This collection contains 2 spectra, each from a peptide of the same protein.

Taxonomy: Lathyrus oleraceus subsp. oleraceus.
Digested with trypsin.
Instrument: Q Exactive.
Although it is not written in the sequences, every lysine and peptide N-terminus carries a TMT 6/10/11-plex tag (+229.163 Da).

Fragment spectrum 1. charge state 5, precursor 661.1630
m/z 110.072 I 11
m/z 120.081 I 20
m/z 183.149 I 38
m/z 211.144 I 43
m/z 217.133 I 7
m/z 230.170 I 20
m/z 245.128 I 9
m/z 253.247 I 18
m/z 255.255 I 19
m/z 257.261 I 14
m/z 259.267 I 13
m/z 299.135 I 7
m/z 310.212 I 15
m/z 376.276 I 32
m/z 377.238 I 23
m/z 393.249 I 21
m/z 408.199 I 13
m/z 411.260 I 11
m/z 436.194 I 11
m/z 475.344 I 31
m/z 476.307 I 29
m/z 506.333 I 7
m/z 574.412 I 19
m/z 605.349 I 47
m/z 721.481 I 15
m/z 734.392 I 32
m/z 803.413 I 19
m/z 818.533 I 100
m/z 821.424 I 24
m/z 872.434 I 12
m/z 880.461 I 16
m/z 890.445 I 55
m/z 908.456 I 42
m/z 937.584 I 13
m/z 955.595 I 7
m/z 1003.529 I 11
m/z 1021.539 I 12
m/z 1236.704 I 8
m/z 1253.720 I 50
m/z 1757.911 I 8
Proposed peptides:
  FVEESSIPLVTIFNNEPSNHPFVVK 0.99
Peak identities:
* 376.276 = y1
* 475.344 = y2
* 574.412 = y3
* 721.481 = y4
* 818.533 = y5
* 955.595 = y6
* 1253.720 = y9
* 1757.911 = y13
* 377.238 = b1
* 476.307 = b2
* 605.349 = b3
* 734.392 = b4
* 821.424 = b5
* 908.456 = b6
* 1021.539 = b7
* 1236.704 = y9-NH3
* 803.413 = b5-H2O
* 890.445 = b6-H2O
* 1003.529 = b7-H2O
* 880.461 = a6
* 183.149 = internal IP-CO
* 211.144 = internal IP
* 217.133 = internal PF-CO
* 245.128 = internal PF
* 299.135 = internal PSN
* 310.212 = internal PLV
* 411.260 = internal SIPL
* 436.194 = internal PSNH
* 110.072 = imm(H)
* 120.081 = imm(F)
* 230.170 = intact tag

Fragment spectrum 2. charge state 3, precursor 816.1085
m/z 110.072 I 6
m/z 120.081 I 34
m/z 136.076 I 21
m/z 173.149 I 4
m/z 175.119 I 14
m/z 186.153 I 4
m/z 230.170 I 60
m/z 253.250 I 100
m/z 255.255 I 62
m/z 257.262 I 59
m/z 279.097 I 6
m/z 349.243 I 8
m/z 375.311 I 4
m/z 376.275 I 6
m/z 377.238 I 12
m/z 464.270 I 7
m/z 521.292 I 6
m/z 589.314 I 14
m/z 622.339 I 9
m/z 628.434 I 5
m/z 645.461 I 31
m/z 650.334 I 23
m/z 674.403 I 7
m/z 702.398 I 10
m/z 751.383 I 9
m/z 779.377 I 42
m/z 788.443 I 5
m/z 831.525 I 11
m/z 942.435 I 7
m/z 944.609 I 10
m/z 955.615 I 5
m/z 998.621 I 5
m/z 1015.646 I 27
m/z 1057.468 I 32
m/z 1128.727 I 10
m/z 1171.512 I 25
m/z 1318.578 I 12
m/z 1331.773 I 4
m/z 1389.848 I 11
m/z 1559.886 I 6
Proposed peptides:
  FSGEEYDNFLALADKLR 0.99
Peak identities:
* 175.119 = y1
* 645.461 = y3
* 831.525 = y5
* 944.609 = y6
* 1015.646 = y7
* 1128.727 = y8
* 1389.848 = y10
* 377.238 = b1
* 464.270 = b2
* 521.292 = b3
* 650.334 = b4
* 779.377 = b5
* 942.435 = b6
* 1057.468 = b7
* 1171.512 = b8
* 1318.578 = b9
* 628.434 = y3-NH3
* 998.621 = y7-NH3
* 349.243 = a1
* 622.339 = a4
* 751.383 = a5
* 279.097 = internal YD
* 120.081 = imm(F)
* 136.076 = imm(Y)
* 230.170 = intact tag

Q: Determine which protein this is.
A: Protein disulfide-isomerase (KIW84_052612, A0A9D4WP68, Pisum sativum).

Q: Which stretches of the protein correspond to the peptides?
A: FSGEEYDNFLALADKLR (172-188), FVEESSIPLVTIFNNEPSNHPFVVK (238-262).

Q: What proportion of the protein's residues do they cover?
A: 42 of 510 residues; coverage 8%.